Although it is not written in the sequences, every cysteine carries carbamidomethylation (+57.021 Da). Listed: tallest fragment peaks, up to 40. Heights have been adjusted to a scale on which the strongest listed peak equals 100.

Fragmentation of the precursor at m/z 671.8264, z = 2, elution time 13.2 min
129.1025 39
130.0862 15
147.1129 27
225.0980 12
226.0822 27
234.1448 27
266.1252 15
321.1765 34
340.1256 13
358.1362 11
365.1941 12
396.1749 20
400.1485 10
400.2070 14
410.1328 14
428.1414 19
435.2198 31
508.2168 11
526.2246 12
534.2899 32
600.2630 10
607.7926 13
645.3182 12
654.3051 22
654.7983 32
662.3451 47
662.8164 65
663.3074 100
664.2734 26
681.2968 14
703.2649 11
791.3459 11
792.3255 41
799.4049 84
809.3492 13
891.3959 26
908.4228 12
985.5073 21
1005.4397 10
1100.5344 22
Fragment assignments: {"147.1129": "y1 +K", "234.1448": "y2 +S", "321.1765": "y3 +S", "435.2198": "y4 +N", "534.2899": "y5 +V", "662.3451": "y6 +Q", "799.4049": "y7 +H", "400.2070": "y7²⁺", "985.5073": "y9 +SV", "1100.5344": "y10 +D", "607.7926": "y11²⁺ +N", "358.1362": "b3 +QND", "681.2968": "b6 +SVH", "809.3492": "b7 +Q", "908.4228": "b8 +V", "129.1025": "y1-H2O", "130.0862": "y1-NH3", "645.3182": "y6-NH3", "225.0980": "b2-H2O", "226.0822": "b2-NH3", "340.1256": "b3-H2O", "428.1414": "b4-NH3", "526.2246": "b5-H2O", "664.2734": "b6-NH3", "791.3459": "b7-H2O", "792.3255": "b7-NH3", "396.1749": "b7-H2O²⁺", "891.3959": "b8-NH3", "1005.4397": "b9-NH3", "662.8164": "prec-H2O²⁺", "663.3074": "prec-NH3²⁺", "266.1252": "int(HQ)", "365.1941": "int(VHQ)"}
Plausible peptides:
1. QNDSVHQVNSSK [very likely, 90%]
Modified residues: none; Chemical formula: C53H87N19O22; Backbone bonds with an ion: 10 of 11; Measured neutral mass: 1341.638 Da; Residues the ladder does not order: S4-V5

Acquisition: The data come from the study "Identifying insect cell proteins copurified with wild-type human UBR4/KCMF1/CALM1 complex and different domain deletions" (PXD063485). This one is from Trichoplusia ni. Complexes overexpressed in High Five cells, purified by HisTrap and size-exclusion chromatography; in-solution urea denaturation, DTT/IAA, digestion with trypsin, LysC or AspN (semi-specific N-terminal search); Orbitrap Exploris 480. Sample conditions: strain: High Five cells; material: purified recombinant human UBR4/KCMF1/CALM1 complex with copurified insect proteins; extract: HisTrap affinity and size-exclusion purification. Cleavage enzyme: trypsin. Fragmentation was carried out by HCD, with Orbitrap Exploris 480 as the instrument.